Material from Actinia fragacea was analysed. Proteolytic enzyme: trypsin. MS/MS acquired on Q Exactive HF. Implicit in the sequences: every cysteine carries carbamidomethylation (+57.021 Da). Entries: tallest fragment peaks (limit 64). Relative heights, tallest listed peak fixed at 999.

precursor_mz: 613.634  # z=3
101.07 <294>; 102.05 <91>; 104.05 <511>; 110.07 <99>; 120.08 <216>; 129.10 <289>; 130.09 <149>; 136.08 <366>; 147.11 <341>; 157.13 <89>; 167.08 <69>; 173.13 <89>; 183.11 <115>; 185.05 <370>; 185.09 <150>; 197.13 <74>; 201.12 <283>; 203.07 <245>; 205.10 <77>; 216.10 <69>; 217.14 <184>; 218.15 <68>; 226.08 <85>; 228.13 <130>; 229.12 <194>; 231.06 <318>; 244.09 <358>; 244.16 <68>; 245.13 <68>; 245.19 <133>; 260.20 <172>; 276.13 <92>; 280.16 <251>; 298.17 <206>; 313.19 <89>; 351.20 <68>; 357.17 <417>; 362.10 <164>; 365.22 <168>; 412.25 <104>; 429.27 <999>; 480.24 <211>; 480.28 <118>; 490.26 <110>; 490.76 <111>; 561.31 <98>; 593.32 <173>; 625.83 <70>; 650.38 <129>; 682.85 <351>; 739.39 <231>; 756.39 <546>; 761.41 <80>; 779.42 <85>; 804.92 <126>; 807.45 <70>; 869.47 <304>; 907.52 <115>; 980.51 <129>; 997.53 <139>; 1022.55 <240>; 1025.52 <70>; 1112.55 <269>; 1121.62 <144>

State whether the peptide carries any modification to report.
None.

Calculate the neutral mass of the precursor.
Applying (m/z − 1.00728) × 3 yields 1837.880 Da.

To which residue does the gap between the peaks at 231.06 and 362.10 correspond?
The spacing comes out at 131.04. That corresponds to methionine (M), residue mass 131.04.

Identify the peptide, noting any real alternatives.
- DDMINEVDKEGLGYIK 0.99

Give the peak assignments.
104.05 Imm-M | 357.17 internal-INE | 136.08 Imm-Y | 682.85 y12^2+ | 147.11 y1 | 231.06 b2 | 129.10 y1-H2O | 203.07 a2 | 1022.55 y9 | 739.39 y13^2+ | 260.20 y2 | 362.10 b3 | 130.09 y1-NH3 | 1121.62 y10 | 228.13 internal-GLG | 650.38 y6 | 804.92 y14^2+ | 480.28 y4 | 907.52 y8 | 561.31 y10^2+ | 102.05 Imm-E | 779.42 y7 | 761.41 y7-H2O | 625.83 y11^2+

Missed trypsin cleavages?
The sequence shows 1: after K9.

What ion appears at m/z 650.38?
m/z 650.38 = y6; the last 6 residues (GLGYIK), charge 1+.

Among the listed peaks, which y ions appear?
y1, y2, y4, y6, y7, y8, y9, y10, y11, y12, y13 and y14.